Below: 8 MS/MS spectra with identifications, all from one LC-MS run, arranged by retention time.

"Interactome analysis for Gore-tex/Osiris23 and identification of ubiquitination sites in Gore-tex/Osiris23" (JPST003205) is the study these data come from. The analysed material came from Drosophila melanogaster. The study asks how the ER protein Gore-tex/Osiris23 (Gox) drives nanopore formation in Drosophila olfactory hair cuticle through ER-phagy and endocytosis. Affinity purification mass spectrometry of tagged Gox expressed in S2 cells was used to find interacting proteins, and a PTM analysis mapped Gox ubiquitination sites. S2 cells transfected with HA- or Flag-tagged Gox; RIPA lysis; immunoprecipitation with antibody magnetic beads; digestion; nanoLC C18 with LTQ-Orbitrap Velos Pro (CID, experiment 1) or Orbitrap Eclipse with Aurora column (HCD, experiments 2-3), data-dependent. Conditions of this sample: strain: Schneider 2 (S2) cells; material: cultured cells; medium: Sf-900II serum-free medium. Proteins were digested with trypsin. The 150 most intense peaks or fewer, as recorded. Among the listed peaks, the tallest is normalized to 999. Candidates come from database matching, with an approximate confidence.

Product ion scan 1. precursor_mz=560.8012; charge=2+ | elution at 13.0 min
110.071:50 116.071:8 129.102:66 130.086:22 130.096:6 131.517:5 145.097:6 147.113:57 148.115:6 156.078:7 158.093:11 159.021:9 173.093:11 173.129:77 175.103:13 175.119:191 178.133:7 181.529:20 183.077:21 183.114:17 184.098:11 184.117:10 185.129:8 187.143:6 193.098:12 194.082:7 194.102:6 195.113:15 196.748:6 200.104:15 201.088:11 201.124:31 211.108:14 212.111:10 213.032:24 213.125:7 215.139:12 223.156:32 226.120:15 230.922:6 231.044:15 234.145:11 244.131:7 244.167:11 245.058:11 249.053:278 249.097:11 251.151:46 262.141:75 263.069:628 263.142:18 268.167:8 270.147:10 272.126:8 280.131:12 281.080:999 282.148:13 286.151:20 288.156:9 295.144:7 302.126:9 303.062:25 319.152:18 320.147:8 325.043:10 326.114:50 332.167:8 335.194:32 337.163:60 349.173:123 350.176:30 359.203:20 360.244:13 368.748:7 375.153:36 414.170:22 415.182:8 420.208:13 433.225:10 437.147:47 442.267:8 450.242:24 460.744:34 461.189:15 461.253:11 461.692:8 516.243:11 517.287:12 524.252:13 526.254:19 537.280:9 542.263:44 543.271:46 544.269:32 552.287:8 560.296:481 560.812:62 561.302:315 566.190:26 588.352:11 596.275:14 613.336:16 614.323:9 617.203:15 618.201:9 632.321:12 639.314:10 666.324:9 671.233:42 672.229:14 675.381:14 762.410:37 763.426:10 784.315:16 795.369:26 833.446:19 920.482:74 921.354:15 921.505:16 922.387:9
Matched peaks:
175.12,y1
359.20,y3
588.35,y5
675.38,y6
833.45,y8
920.48,y9
460.74,y9++
517.29,y10++
201.12,b2
288.16,b3
158.09,y1-NH3
183.11,b2-H2O
270.15,b3-H2O
173.13,a2
552.29,precursor-NH3++
Candidates:
1. SISASSTKPSR (90%)
Bonds covered: 7 of 10

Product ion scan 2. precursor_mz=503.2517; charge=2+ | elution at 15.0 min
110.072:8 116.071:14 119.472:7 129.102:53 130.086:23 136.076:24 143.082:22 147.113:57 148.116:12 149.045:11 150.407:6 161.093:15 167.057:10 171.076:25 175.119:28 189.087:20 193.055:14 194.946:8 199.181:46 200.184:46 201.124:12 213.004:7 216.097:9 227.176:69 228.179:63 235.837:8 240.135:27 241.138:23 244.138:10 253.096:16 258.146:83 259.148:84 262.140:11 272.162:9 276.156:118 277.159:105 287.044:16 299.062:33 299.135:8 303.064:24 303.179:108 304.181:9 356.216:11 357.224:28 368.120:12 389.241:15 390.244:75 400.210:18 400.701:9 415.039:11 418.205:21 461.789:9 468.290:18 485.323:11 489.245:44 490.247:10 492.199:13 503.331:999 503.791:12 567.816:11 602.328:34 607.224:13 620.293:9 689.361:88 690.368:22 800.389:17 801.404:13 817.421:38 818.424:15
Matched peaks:
175.12,y1
303.18,y2
418.21,y3
489.25,y4
602.33,y5
689.36,y6
817.42,y7
189.09,b2
800.39,y7-NH3
400.21,y7-H2O++
400.70,y7-NH3++
171.08,b2-H2O
299.14,b3-H2O
161.09,a2
272.16,int. SLA
304.18,y2 isotope
490.25,y4 isotope
690.37,y6 isotope
818.42,y7 isotope
Candidates:
1. STQSLADQR (99%)
Bonds covered: 7 of 8

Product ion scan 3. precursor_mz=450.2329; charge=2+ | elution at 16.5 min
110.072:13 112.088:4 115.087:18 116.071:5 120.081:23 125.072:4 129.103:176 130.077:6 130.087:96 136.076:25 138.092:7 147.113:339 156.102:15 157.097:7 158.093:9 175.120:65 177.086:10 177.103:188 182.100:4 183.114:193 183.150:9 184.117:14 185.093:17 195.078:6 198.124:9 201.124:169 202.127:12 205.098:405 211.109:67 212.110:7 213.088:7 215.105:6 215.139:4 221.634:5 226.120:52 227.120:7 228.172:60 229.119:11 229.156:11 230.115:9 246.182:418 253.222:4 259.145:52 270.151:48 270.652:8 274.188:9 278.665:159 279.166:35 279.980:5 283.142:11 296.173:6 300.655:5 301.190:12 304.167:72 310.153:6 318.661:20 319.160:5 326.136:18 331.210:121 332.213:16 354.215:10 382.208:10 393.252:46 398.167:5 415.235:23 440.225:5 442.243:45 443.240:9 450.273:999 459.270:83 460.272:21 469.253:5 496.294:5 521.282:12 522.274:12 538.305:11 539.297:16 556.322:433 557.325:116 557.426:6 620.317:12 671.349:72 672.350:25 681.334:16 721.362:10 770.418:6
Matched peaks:
175.12,y1
274.19,y2
331.21,y3
459.27,y4
556.32,y5
278.67,y5++
671.35,y6
770.42,y7
229.12,b2
158.09,y1-NH3
442.24,y4-NH3
539.30,y5-NH3
270.15,y5-NH3++
211.11,b2-H2O
326.14,b3-H2O
201.12,a2
283.14,int. PQG
382.21,int. PQGV
398.17,int. DPQG
112.09,immonium R-NH3
202.13,a2 isotope
212.11,b2-H2O isotope
270.65,y5-NH3++ isotope
279.17,y5++ isotope
332.21,y3 isotope
460.27,y4 isotope
557.33,y5 isotope
672.35,y6 isotope
Candidates:
1. EVDPQGVR (99%)
Bonds covered: 7 of 7

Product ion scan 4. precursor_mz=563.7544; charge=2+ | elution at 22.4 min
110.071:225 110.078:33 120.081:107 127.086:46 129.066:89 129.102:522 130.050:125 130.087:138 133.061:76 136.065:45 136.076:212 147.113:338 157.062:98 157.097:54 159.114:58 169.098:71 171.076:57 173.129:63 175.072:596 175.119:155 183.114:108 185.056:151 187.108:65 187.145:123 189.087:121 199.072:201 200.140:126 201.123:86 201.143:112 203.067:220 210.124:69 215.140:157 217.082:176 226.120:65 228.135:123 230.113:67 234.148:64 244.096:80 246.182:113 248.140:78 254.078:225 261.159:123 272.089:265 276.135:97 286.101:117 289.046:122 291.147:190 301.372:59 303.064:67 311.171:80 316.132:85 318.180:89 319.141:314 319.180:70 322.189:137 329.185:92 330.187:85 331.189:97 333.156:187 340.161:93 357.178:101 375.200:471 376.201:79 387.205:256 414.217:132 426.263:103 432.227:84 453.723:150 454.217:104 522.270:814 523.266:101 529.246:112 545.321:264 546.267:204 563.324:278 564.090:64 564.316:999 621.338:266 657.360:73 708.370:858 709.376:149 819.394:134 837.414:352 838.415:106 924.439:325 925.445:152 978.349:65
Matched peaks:
147.11,y1
261.16,y2
318.18,y3
375.20,y4
522.27,y5
621.34,y6
311.17,y6++
708.37,y7
837.41,y8
924.44,y9
203.07,b2
129.10,y1-H2O
130.09,y1-NH3
819.39,y8-H2O
453.72,y9-H2O++
454.22,y9-NH3++
185.06,b2-H2O
272.09,b3-H2O
175.07,a2
159.11,int. SV-CO
169.10,int. SV-H2O
187.11,int. SV
189.09,int. SE-CO
199.07,int. SE-H2O
217.08,int. SE
120.08,immonium F
376.20,y4 isotope
709.38,y7 isotope
838.42,y8 isotope
925.45,y9 isotope
Candidates:
1. DSSESVFGGNK (99%)
Bonds covered: 9 of 10

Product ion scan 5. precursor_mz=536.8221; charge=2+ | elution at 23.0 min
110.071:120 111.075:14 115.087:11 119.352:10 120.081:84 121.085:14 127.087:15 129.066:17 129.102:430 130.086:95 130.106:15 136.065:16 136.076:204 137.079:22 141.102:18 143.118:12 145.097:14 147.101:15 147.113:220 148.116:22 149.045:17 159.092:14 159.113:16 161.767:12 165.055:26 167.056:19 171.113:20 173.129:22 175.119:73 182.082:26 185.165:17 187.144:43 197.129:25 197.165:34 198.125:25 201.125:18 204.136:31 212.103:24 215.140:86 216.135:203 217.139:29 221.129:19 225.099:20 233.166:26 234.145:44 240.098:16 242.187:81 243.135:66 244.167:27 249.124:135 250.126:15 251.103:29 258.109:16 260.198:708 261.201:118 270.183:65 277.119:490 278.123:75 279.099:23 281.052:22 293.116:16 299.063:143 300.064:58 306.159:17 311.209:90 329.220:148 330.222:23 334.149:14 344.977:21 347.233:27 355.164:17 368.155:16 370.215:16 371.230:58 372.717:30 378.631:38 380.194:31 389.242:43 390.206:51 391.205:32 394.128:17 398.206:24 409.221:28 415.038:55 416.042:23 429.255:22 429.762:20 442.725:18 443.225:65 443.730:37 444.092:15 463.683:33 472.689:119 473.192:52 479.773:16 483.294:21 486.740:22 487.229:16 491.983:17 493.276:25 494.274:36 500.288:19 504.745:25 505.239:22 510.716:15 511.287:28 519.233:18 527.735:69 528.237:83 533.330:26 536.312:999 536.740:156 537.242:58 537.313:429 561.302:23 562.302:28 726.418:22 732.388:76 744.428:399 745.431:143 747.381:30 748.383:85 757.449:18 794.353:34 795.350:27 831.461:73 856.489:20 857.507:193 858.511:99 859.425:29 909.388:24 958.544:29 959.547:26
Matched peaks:
147.11,y1
234.15,y2
347.23,y3
533.33,y5
744.43,y7
372.72,y7++
857.51,y8
429.26,y8++
216.14,b2
329.22,b3
726.42,b7
129.10,y1-H2O
130.09,y1-NH3
198.13,b2-H2O
311.21,b3-H2O
398.21,int. PNSV
511.29,int. PNSVL
130.11,y1-H2O isotope
148.12,y1 isotope
217.14,b2 isotope
330.22,b3 isotope
745.43,y7 isotope
858.51,y8 isotope
Candidates:
1. SKLPNSVLSK (98%)
Bonds covered: 6 of 9

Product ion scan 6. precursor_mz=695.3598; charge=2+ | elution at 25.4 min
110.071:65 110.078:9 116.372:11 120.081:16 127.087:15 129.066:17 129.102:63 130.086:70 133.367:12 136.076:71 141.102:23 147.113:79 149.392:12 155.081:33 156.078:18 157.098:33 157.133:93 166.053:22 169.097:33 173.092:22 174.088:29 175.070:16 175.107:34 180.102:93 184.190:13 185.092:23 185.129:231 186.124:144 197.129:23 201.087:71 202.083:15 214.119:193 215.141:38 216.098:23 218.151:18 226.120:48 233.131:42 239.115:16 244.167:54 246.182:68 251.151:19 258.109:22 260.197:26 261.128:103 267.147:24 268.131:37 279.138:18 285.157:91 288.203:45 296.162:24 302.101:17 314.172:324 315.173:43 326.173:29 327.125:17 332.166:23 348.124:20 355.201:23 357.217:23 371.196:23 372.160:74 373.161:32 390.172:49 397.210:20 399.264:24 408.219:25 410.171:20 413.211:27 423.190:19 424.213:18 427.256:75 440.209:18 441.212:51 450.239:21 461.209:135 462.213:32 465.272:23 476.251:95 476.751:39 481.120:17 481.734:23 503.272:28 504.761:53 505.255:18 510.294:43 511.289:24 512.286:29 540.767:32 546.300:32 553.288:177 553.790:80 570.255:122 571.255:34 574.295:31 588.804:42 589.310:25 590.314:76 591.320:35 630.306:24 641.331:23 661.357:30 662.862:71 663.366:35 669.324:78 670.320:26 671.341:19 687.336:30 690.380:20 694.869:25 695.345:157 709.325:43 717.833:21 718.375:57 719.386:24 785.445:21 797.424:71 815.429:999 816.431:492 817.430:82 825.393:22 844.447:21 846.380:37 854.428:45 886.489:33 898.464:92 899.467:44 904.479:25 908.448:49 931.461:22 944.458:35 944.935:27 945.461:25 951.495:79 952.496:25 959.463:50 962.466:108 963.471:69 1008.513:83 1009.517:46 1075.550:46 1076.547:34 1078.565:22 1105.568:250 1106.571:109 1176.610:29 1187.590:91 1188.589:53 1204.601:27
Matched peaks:
147.11,y1
260.20,y2
512.29,y4
797.42,y7
854.43,y8
951.50,y9
476.25,y9++
1008.51,y10
504.76,y10++
1105.57,y11
553.29,y11++
1176.61,y12
588.80,y12++
214.12,b2
285.16,b3
129.10,y1-H2O
130.09,y1-NH3
267.15,b3-H2O
268.13,b3-NH3
186.12,a2
226.12,int. APG
110.07,immonium H
476.75,y9++ isotope
553.79,y11++ isotope
589.31,y12++ isotope
952.50,y9 isotope
1009.52,y10 isotope
1106.57,y11 isotope
Candidates:
1. NVAPGPGGLDDHLK (99%)
Bonds covered: 9 of 13
Likely co-fragmented peptide: IAELM[Oxidation]PGASGAEVK (2+, m/z 694.86): b2 185.13, y2 246.18, b3 314.17, b4 427.26, b5 574.30, y6 590.31, y7 661.36, y8 718.38, y9 815.43, y10 962.47, y11 1075.55, y12 1204.60

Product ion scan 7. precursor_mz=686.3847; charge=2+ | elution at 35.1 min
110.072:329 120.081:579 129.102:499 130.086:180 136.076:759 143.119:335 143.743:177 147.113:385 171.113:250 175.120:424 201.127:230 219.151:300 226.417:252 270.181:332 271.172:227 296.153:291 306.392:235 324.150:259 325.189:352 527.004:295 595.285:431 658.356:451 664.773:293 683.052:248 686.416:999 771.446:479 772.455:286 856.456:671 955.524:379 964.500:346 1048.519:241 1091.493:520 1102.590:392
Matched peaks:
147.11,y1
856.46,y8
955.52,y9
1102.59,y10
171.11,b2
270.18,b3
129.10,y1-H2O
130.09,y1-NH3
143.12,a2
110.07,immonium H
120.08,immonium F
Candidates:
1. GIVFVVDSVTAHK (90%)
Bonds covered: 5 of 12

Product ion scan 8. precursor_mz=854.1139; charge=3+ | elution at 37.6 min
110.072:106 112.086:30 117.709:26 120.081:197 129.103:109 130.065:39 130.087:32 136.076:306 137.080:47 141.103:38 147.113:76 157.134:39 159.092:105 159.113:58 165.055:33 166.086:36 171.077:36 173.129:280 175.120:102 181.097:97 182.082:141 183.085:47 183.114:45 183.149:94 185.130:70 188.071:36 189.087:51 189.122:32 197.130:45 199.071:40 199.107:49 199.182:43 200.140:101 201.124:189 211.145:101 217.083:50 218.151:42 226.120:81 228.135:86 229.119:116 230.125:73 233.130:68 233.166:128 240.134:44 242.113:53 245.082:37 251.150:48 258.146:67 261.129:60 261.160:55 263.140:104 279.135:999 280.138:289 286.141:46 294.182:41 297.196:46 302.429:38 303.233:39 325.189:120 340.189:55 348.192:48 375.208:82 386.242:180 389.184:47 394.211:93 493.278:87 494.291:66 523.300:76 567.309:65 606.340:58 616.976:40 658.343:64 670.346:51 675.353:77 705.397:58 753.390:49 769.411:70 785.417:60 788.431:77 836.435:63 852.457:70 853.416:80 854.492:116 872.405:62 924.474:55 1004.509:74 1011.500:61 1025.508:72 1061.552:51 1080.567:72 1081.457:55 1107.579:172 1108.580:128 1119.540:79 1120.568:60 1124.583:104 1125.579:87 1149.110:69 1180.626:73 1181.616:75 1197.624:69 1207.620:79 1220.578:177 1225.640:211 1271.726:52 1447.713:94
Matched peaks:
147.11,y1
218.15,y2
386.24,y4
523.30,y5
670.35,y6
769.41,y7
1180.63,y21++
201.12,b2
258.15,b3
785.42,b7
1011.50,b9
1124.58,b10
1225.64,b11
1207.62,b22++
129.10,y1-H2O
130.09,y1-NH3
200.14,y2-H2O
606.34,y6-CH4SO
183.11,b2-H2O
240.13,b3-H2O
1107.58,b10-NH3
173.13,a2
228.14,int. LGG
340.19,int. PEI
110.07,immonium H
112.09,immonium R-NH3
159.09,immonium W
1108.58,b10-NH3 isotope
1125.58,b10 isotope
Candidates:
1. SLGGWQRPEITPLENLVM[Oxidation]HPAAK (99%)
Bonds covered: 12 of 22